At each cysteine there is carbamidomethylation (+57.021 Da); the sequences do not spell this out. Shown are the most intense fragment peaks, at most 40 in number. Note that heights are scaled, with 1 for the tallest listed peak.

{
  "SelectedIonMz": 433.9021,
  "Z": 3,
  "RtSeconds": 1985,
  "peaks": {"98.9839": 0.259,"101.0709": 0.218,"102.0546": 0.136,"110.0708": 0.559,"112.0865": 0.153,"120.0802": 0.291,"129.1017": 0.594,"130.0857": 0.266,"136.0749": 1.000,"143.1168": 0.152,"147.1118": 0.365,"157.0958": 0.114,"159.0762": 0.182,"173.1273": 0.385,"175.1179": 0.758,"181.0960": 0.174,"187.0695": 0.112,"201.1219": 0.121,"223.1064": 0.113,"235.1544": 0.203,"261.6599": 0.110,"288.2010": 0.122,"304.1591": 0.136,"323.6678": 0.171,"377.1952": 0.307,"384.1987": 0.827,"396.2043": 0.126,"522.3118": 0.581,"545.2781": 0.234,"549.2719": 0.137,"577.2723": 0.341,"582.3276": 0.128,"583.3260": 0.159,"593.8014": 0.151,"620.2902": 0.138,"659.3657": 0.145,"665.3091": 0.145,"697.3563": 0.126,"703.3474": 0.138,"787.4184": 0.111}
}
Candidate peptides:
* IPSSQQHPHLR (99%)
Precursor mass error: +0.1 ppm; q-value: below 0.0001; Species: Mus musculus; Residues the ladder does not order: S3-Q6, P8-H9
Peak labels: 175.1179 = y1, 522.3118 = y4, 110.0708 = imm. H, 545.2781 = y9++, 101.0709 = imm. Q, 112.0865 = imm. R-NH3, 593.8014 = y10++, 659.3657 = y5, 396.2043 = y10+++, 288.2010 = y2, 261.6599 = y4++

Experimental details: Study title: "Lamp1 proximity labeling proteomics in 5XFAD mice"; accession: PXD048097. Sample origin: Mus musculus. Conditions of this sample: treatment: proximity labeling with Lamp1 bait. Digestion of the proteins employed trypsin. For these measurements the instrument was Q Exactive and fragmentation was done by HCD.